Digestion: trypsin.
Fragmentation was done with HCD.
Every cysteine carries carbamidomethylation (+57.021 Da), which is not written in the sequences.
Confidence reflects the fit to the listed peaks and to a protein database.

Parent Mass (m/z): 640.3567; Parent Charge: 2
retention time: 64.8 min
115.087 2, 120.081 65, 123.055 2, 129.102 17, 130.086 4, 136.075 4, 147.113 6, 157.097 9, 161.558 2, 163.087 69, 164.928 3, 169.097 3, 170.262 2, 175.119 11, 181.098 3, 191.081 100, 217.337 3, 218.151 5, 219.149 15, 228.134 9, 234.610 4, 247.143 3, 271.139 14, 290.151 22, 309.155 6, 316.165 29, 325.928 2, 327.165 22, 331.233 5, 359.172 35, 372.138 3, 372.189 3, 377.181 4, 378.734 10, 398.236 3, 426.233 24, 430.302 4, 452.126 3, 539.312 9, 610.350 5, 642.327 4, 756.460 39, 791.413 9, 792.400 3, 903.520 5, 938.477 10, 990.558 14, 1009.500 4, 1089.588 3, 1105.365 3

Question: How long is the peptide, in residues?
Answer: Length: 11 residues.

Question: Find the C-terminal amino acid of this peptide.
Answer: Lysine, symbol K.

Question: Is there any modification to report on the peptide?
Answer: Affirmative: carbamylation on the N-terminus.

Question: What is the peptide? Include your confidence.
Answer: [+43.0058]-FVSFPTQVLAK
Match confidence: 99%
Alternatives: nothing close

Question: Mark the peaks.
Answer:
191.081 → b1+
163.087 → a1+
120.081 → immonium F
756.460 → y7+
359.172 → b3-H2O+
426.233 → internal PTQV
290.151 → b2+
327.165 → internal PTQ
129.102 → y1-H2O+
990.558 → y9+
378.734 → y7++
228.134 → internal QV
147.113 → y1+
309.155 → internal PTQ-H2O
218.151 → y2+
331.233 → y3+
903.520 → y8+
377.181 → b3+
430.302 → y4+
130.086 → y1-NH3+

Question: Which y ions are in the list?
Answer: y1, y2, y3, y4, y7, y8 and y9.

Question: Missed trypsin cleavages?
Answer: The peptide contains none.